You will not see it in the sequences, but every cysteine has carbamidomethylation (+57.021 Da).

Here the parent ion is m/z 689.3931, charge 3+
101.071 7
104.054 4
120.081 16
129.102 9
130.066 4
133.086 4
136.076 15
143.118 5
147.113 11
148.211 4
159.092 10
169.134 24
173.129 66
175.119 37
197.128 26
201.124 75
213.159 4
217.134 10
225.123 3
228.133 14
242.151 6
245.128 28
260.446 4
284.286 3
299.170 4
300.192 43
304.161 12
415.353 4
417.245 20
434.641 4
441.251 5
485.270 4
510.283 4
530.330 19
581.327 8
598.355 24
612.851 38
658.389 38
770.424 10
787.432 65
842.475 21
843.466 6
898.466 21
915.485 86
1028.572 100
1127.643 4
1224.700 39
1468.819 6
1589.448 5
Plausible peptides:
* SLVLNAPFPVLQEQLIER	0.99
Modifications: none
Elemental formula: C95H156N24O27
Theoretical neutral mass: 2065.1572 Da
Mass error: +0.1 ppm
Cleavages seen: 14 of 17
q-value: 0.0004
Protein: Paraflagellar rod component (Tb08.30K1.530, Q57TU7)
Species: Trypanosoma brucei
Neutral mass: 2065.157 Da
Residues whose order the peaks leave open: S1-L2, L4-N5, P7-F8
Ions assigned: 101.07 [imm(Q)], 120.08 [imm(F)], 169.13 [internal PV-CO], 173.13 [a2], 175.12 [y1], 197.13 [internal PV], 201.12 [b2], 213.16 [internal LV], 217.13 [internal PF-CO], 228.13 [internal LN], 242.15 [internal LQ], 245.13 [internal PF], 299.17 [internal LNA], 300.19 [b3], 304.16 [y2], 417.25 [y3], 441.25 [internal PFPV], 530.33 [y4], 581.33 [b6-NH3], 598.36 [b6], 612.85 [y10^2+], 658.39 [y5], 770.42 [y13^2+], 787.43 [y6], 842.48 [b8], 898.47 [y7-NH3], 915.49 [y7], 1028.57 [y8], 1127.64 [y9], 1224.70 [y10], 1468.82 [y12]

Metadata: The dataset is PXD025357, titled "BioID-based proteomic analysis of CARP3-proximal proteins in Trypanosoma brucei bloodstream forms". Species sampled: Trypanosoma brucei. Digestion was done with trypsin. For these measurements the instrument was Q Exactive. Processing: isotope clusters collapsed and converted to charge 1; other peaks left as measured.